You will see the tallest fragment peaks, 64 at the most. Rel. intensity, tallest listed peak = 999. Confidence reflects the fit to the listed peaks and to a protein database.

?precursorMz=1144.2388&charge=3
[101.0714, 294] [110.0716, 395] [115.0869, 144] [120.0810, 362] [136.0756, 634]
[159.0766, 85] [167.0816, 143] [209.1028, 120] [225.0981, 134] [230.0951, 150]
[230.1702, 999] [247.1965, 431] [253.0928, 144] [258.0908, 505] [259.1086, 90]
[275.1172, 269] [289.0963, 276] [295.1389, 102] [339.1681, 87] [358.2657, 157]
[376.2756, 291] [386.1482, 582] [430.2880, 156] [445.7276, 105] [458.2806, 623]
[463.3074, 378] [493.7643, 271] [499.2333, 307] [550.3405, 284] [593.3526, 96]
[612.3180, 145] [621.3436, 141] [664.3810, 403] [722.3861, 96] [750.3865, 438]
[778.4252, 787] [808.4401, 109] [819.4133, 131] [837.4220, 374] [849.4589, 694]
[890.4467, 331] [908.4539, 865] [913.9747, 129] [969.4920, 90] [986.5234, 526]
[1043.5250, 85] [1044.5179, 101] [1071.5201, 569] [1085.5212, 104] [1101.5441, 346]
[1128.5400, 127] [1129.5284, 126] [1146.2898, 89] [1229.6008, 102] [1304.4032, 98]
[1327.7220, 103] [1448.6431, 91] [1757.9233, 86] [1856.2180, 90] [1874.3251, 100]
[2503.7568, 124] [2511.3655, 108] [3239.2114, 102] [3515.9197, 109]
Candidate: (tmt)-K(succ)YESAYGTQFTPC(cam)QLLLDHANNSSK(tmt)
ID confidence: very likely
Molecular formula: C145[13C]8H234N36[15N]2O49S
Theoretical neutral mass: 3429.6917 Da
Matched intensity: 82%
Bonds covered: 16 of 24
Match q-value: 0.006
Protein match: Trifunctional enzyme subunit alpha, mitochondrial (Hadha, Q8BMS1)
Species: Mus musculus
Observed mass: 3429.695 Da
Order taken from the database: T8-L15
Peak annotations:
101.07  imm Q
110.07  imm H
120.08  imm F
136.08  imm Y
159.08  int(SA)
209.10  int(HA)
225.10  int(DH-CO)
230.10  int(PC(cam)-CO)
230.17  tag ion
253.09  int(DH)
258.09  int(PC(cam))
289.10  int(C(cam)Q)
358.27  y1-H2O
376.28  y1
386.15  int(PC(cam)Q)
430.29  a1
445.73  b5-H2O^2
458.28  b1
463.31  y2
493.76  y7^2
499.23  int(PC(cam)QL)
550.34  y3
593.35  a2
612.32  int(PC(cam)QLL)
621.34  b2
664.38  y4
722.39  a3
750.39  b3
778.43  y5
819.41  b4-H2O
837.42  b4
849.46  y6
890.45  b5-H2O
908.45  b5
969.49  y7-NH3
986.52  y7
1043.53  a6
1071.52  b6
1101.54  y8
1128.54  b7
1327.72  y10

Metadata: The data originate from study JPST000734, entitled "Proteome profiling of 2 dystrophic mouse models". The sample was sourced from Mus musculus. Conditions of this sample: strain: C57BL/6 background; material: tibialis anterior muscle; health: mixed: healthy and Duchenne muscular dystrophy models; multiplexed genotypes: wild type, mdx, mdx52 (3 mice each); fraction: IEF fraction 58. The enzyme used for digestion was trypsin. Acquisition details: instrument Q Exactive, fragmentation HCD.